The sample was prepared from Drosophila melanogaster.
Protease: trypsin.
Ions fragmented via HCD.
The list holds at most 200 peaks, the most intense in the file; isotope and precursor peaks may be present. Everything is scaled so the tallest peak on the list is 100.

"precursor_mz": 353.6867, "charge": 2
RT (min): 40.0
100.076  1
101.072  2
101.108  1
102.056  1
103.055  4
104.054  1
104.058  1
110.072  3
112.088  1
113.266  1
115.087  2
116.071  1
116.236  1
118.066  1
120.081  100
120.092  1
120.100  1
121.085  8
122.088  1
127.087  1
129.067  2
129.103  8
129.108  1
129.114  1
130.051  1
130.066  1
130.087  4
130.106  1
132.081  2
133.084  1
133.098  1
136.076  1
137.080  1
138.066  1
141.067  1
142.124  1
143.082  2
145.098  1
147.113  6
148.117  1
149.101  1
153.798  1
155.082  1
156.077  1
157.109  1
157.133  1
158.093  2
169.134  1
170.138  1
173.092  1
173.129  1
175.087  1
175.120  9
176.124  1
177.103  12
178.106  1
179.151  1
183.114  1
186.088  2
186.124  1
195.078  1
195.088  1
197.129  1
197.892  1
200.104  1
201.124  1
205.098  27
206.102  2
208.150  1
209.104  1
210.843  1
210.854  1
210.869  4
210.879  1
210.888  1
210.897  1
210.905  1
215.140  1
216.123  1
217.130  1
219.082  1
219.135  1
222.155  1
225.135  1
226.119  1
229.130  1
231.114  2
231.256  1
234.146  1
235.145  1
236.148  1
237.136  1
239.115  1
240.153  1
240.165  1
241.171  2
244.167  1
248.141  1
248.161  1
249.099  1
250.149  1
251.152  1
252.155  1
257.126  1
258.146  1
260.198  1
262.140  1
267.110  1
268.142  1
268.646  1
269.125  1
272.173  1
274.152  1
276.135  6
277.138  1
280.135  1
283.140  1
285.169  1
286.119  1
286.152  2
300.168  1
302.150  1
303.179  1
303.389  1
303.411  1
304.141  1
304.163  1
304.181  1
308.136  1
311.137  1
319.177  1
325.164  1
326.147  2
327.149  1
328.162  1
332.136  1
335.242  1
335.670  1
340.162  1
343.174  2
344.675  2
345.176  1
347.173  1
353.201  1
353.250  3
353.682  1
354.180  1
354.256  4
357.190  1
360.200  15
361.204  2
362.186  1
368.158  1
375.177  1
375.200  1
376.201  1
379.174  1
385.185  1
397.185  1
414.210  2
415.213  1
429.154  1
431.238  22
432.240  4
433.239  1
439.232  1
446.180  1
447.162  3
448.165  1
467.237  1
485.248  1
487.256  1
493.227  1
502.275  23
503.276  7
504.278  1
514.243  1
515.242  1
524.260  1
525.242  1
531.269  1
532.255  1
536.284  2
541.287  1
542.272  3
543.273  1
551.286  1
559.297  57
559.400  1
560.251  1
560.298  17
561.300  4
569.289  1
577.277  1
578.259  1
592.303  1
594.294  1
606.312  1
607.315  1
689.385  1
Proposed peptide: FGAAGQR
Posterior probability: 99%
PTMs: none
Molecular formula: C30H47N11O9
Explained intensity: 75%
Bond coverage: 6 of 6
Precursor neutral mass: 705.359 Da
Residues the ladder does not order: none
Fragment ions: 120.081 is Imm-F | 559.297 is y6 | 205.098 is b2 | 502.275 is y5 | 431.238 is y4 | 560.298 is y6 M+1 | 360.200 is y3 | 177.103 is a2 | 175.120 is y1 | 121.085 is Imm-F M+1 | 503.276 is y5 M+1 | 276.135 is b3 | 432.240 is y4 M+1 | 561.300 is y6 M+2 | 542.272 is y6-NH3 | 206.102 is b2 M+1 | 115.087 is int AA-CO | 343.174 is y3-NH3 | 414.210 is y4-NH3 | 143.082 is int AA | 101.072 is Imm-Q | 361.204 is y3 M+1 | 158.093 is y1-NH3 | 129.067 is int GA | 286.152 is y2-NH3 | 186.088 is int GQ | 504.278 is y5 M+2 | 257.126 is int AGQ | 112.088 is Imm-R-NH3 | 485.248 is y5-NH3 | 178.106 is a2 M+1 | 514.243 is b6-H2O | 303.179 is y2 | 200.104 is int GAA | 543.273 is y6-NH3 M+1 | 277.138 is b3 M+1 | 433.239 is y4 M+2 | 319.177 is a4 | 176.124 is y1 M+1 | 157.109 is y1-H2O | 248.141 is a3 | 532.255 is b6 | 216.123 is y4²⁺ | 415.213 is y4-NH3 M+1 | 328.162 is int AAGQ | 129.114 is Imm-R | 515.242 is b6-H2O M+1 | 347.173 is b4 | 285.169 is y2-H2O | 122.088 is Imm-F M+2